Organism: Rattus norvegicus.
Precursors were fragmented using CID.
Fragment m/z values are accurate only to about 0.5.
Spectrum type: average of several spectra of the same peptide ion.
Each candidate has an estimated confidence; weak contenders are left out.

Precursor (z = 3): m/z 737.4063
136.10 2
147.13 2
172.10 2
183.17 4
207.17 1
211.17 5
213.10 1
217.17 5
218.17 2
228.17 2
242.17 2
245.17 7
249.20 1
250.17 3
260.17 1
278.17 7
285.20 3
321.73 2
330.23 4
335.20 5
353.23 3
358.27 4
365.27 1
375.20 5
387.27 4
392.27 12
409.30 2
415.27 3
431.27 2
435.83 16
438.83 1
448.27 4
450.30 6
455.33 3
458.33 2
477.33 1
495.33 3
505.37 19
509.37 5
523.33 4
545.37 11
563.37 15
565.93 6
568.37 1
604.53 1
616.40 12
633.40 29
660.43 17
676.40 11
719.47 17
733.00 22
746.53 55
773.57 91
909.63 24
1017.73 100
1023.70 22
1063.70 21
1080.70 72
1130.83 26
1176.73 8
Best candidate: LPPGPTPLPFIGNYLQLNMK (0.98)
Modifications: none; Calculated mass: 2209.1969 Da; Intensity explained: 86%; Backbone bonds with an ion: 14 of 19; Residues whose order the peaks leave open: L1-P2, P3-T6, M19-K20
Peak identities: {"278.17": "y2", "392.27": "y3", "505.37": "y4", "633.40": "y5", "746.53": "y6", "909.63": "y7", "455.33": "y7²⁺", "1023.70": "y8", "1080.70": "y9", "719.47": "y12²⁺", "211.17": "b2", "563.37": "b6", "660.43": "b7", "773.57": "b8", "435.83": "b9²⁺", "1017.73": "b10", "509.37": "b10²⁺", "1130.83": "b11", "565.93": "b11²⁺", "733.00": "b14²⁺", "375.20": "y3-NH3", "616.40": "y5-NH3", "1063.70": "y9-NH3", "1176.73": "y10-NH3", "545.37": "b6-H2O"}